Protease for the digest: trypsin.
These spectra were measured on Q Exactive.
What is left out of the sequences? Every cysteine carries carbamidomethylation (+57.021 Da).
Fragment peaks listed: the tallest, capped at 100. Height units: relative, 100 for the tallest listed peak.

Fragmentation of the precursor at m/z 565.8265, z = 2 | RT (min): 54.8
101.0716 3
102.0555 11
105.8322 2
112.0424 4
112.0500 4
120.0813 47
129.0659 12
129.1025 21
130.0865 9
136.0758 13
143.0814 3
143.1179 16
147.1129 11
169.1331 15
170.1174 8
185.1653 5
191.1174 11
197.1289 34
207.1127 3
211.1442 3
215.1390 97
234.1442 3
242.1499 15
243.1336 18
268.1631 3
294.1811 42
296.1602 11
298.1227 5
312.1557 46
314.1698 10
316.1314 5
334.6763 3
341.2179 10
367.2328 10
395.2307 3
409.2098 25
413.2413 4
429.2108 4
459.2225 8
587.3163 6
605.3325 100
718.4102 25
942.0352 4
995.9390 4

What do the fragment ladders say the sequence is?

Precursor m/z 565.8265, charge 2+, neutral mass 1129.638 Da.

Here is the y series, read from the C-terminus and starting from water plus a proton (19.018):
y1 147.1129: +128.0951 = K
y2 294.1811: +147.0682 = F
y3 409.2098: +115.0287 = D
y5 605.3325: +196.1227 = a gap (could be P + V, in either order)
y6 718.4102: +113.0777 = L/I
End of the y ladder to MH+: 412.24 = a gap (residues unknown)

b series from the N-terminal end, starting value H+ (1.007):
b2 243.1336: +242.1263 = a gap (could be E + L/I, or K + N, in either order)
b3 314.1698: +71.0362 = A
b4 413.2413: +99.0715 = V

So far the sequence reads [242.1263 Da]AVL[196.1227 Da]DFK, with masses in place of the unread parts. Any L could be I.

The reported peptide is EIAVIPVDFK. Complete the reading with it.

Gap 242.1263 -> EI (242.127)
Gap 196.1227 -> PV (196.121)
The whole peptide comes to 1129.638 Da, against 1129.638 measured.

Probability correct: 99%
Annotation: {"a1": 102.0555, "immonium F": 120.0813, "y1-H2O": 129.1025, "y1-NH3": 130.0865, "y1": 147.1129, "internal-PV-CO": 169.1331, "internal-PV": 197.1289, "internal-IP": 211.1442, "a2": 215.1390, "b2": 243.1336, "y2": 294.1811, "b3-H2O": 296.1602, "internal-PVD": 312.1557, "b3": 314.1698, "b4-H2O": 395.2307, "y3": 409.2098, "b4": 413.2413, "internal-PVDF": 459.2225, "y5-H2O": 587.3163, "y5": 605.3325, "y6": 718.4102}